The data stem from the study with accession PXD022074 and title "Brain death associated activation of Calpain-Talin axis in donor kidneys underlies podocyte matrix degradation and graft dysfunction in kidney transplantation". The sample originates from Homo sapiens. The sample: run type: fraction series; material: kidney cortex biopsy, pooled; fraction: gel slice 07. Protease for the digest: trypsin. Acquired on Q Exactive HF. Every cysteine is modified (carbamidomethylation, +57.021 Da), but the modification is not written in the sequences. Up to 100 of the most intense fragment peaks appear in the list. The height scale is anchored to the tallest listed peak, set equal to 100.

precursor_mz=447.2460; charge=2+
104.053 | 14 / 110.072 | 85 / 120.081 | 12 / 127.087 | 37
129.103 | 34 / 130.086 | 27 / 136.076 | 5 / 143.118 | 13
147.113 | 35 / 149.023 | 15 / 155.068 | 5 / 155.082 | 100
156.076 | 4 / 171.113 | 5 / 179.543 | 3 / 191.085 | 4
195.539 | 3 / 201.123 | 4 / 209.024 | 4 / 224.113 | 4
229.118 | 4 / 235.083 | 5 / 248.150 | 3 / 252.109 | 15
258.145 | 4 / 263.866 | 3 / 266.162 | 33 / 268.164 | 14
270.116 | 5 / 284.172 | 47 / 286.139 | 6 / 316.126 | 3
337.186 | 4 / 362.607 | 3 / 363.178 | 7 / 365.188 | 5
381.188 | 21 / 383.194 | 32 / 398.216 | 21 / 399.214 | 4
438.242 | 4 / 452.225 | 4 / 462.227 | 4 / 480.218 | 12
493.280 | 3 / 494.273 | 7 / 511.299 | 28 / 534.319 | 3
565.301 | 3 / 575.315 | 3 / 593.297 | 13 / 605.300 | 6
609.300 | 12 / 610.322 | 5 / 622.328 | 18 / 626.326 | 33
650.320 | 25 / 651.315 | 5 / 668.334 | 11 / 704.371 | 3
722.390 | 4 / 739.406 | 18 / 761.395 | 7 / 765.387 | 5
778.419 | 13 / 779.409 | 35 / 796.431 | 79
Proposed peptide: PIGDGLGHK (prob. 0.55); alternatively IPGDGLGHK (prob. 0.20); alternatively anything else (prob. 0.25)
Two adjacent residues could be the other way round.
Precursor neutral mass: 892.477 Da
Assigned peaks (best match): 110.072 -> H immonium | 129.103 -> y1-H2O | 130.086 -> y1-NH3 | 143.118 -> int. IG-CO | 147.113 -> y1 | 171.113 -> int. IG | 266.162 -> y2-H2O | 268.164 -> b3 | 284.172 -> y2 | 286.139 -> int. IGD | 383.194 -> b4 | 438.242 -> prec-H2O²⁺ | 494.273 -> y5-NH3 | 511.299 -> y5 | 609.300 -> y6-NH3 | 610.322 -> b7 | 626.326 -> y6 | 778.419 -> y8-H2O | 779.409 -> y8-NH3 | 796.431 -> y8